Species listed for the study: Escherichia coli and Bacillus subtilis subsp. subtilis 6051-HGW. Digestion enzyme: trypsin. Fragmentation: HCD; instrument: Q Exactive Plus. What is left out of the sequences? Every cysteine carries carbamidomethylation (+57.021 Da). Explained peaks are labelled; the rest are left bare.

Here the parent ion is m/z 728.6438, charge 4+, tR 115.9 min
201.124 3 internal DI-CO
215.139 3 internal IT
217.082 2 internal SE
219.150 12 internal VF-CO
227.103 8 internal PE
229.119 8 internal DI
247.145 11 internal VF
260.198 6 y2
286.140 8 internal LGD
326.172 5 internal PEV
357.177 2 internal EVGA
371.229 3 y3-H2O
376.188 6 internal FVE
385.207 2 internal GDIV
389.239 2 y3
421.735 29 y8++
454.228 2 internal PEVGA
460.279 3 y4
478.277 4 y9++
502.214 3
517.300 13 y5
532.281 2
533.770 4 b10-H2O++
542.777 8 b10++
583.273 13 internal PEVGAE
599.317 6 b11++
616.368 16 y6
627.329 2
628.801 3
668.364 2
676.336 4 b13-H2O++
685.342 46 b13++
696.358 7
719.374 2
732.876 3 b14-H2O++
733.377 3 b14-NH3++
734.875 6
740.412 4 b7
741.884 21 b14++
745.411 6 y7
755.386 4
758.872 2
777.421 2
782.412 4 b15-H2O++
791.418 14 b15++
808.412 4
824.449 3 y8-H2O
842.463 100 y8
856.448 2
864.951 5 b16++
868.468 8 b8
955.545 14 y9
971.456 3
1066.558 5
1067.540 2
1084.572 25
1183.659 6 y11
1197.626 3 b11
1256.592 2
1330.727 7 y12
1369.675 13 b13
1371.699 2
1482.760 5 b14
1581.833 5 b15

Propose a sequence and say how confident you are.
IGITHFAQSELGDIVFVELPEVGAEIK
Estimated confidence: 99%
Other possibilities: none close

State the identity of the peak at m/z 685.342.
It is b13++ at m/z 685.342: the first 13 residues (IGITHFAQSELGD), charge 2+.

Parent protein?
Glycine cleavage system H protein (gcvH, O32174, Bacillus subtilis), residues 25 to 51.

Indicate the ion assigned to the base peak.
m/z 842.463 represents y8, namely the last 8 residues (PEVGAEIK), charge 1+.

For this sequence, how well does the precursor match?
Error in ppm: +2.8 (calculated m/z 728.6417).